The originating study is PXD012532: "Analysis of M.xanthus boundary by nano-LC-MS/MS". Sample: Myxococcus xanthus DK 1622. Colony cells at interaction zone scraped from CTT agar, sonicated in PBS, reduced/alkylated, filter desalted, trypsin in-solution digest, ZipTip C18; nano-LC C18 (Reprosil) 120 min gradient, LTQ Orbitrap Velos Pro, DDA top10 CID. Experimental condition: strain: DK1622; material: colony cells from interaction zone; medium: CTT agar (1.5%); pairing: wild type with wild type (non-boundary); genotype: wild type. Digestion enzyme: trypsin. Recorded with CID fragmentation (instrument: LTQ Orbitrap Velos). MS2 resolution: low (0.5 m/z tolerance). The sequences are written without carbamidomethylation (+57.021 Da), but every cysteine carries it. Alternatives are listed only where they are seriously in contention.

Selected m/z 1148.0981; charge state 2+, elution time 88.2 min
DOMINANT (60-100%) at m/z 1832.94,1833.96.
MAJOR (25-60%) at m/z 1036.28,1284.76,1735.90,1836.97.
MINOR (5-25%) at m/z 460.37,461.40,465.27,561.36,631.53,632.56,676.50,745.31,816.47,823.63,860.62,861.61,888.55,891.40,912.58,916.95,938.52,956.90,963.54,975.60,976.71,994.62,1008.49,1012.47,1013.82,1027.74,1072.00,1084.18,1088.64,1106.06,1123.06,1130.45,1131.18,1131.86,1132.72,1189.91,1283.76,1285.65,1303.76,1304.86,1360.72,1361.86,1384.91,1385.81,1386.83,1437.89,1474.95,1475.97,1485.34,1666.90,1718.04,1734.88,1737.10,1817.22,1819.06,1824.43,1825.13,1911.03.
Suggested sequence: EIQTPEGGVTPEAVAAALTPSTR [fairly high]
Elemental formula: C98H163N27O36
Precursor error: +2.7 ppm
Bonds covered: 7 of 22
Organism: Myxococcus xanthus
Fragment assignments:
460.37  y4
561.36  y5
745.31  y7
816.47  y8
912.58  y19^2+
994.62  b10-H2O
1012.47  b10
1283.76  y13
1384.91  y14
1718.04  b18-NH3
1734.88  b18
1819.06  b19-NH3